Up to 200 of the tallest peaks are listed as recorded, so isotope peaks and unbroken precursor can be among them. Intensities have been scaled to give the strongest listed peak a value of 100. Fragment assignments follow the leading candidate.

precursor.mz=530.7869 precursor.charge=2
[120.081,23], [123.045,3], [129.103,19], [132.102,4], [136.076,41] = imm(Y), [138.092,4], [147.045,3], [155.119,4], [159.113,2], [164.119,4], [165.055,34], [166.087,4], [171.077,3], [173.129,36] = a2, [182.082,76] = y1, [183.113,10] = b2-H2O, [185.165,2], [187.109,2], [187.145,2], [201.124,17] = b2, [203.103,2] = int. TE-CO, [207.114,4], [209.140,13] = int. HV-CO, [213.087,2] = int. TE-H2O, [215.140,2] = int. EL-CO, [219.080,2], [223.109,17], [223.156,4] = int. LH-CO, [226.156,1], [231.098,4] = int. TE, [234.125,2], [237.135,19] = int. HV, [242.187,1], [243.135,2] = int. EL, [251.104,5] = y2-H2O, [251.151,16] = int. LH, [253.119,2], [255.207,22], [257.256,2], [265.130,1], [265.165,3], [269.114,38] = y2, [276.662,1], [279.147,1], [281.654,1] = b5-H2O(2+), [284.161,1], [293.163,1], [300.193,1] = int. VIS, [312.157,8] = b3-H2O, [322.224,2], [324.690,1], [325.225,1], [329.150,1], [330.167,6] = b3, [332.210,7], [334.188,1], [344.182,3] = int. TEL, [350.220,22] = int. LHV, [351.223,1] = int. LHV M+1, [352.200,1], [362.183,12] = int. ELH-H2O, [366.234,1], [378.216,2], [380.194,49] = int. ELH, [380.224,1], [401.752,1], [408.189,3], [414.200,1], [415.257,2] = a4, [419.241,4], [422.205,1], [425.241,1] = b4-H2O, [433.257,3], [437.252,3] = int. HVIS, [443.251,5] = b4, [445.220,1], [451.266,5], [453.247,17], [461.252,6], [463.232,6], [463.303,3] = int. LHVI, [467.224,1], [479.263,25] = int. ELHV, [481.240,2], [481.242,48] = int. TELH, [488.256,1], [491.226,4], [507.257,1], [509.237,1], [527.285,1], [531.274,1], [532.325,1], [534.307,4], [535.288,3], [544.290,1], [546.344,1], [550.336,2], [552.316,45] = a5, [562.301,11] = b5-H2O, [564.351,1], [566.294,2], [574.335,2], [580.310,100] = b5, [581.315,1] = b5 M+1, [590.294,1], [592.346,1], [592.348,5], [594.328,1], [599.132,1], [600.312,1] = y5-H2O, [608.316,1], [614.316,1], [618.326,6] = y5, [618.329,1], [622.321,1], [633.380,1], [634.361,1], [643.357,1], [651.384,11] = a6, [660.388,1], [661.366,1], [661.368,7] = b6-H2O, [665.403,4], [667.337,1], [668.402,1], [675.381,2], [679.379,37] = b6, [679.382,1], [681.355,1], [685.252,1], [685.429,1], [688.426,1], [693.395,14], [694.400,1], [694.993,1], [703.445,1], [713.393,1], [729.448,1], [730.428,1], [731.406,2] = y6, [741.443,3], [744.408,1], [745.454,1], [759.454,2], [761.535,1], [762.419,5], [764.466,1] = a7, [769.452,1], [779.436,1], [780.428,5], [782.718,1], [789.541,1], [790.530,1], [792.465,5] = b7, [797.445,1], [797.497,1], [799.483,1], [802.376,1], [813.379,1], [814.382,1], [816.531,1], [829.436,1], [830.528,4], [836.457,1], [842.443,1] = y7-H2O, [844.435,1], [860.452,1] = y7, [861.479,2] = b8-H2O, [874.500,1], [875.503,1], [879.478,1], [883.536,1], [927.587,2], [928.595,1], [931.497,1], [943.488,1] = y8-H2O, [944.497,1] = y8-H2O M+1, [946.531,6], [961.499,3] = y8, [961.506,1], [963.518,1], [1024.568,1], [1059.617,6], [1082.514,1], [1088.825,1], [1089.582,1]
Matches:
#1 VTELHVISY, probability 99%
PTMs: none
Molecular formula: C49H77N11O15
Precursor mass error: -0.8 ppm
Intensity explained: 66%
Bond coverage: 8 of 8
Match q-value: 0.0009
Protein match: E3 ubiquitin-protein ligase RNF213 (RNF213, Q63HN8)
Protein's organism: Homo sapiens
Neutral mass: 1059.559 Da
Stretches of unproven order: none

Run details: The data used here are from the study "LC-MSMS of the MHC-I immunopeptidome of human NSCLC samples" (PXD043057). The biological source of the sample is Homo sapiens. Conditions of this sample: material: lung tumor tissue; clinical group: non-small cell lung carcinoma; extract: MHC class I immunoprecipitation (W6/32), eluted peptides. No protease step here; the peptides were measured undigested. Spectra were acquired on orbitrap.